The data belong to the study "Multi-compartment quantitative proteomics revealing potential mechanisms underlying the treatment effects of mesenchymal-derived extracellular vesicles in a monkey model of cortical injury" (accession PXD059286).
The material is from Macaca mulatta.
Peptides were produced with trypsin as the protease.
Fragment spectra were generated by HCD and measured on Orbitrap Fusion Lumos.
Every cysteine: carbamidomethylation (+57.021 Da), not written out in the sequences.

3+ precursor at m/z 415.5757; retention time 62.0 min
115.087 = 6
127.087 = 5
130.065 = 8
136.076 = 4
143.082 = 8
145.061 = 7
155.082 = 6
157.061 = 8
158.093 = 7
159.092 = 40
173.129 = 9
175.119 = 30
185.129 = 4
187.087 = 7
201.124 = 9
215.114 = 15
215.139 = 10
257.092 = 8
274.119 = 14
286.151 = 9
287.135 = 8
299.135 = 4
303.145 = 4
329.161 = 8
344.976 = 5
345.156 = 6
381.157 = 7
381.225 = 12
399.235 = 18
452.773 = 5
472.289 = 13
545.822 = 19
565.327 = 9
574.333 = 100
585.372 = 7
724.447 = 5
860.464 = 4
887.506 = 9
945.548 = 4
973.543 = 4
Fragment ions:
y10^2 574.333
y1 175.119
y9^2 545.822
y4 472.289
internal-SL-CO 173.129
y7-NH3 887.506
internal-SL 201.124
y10-H2O^2 565.327
y5 585.372
y1-NH3 158.093
internal-GS 145.061
b2 155.082
a2 127.087
y7^2 452.773
y6-NH3 724.447
Imm-Y 136.076
Proposed sequence: PGSVYRLPSLR [99%]
Modified residues: none; Theoretical neutral mass: 1243.7037 Da; Matched intensity: 53%; Bonds covered: 6 of 10; Cleavage: one end was not made by the enzyme; Order not shown by the fragments: S3-V4, Y5-R6, P8-L10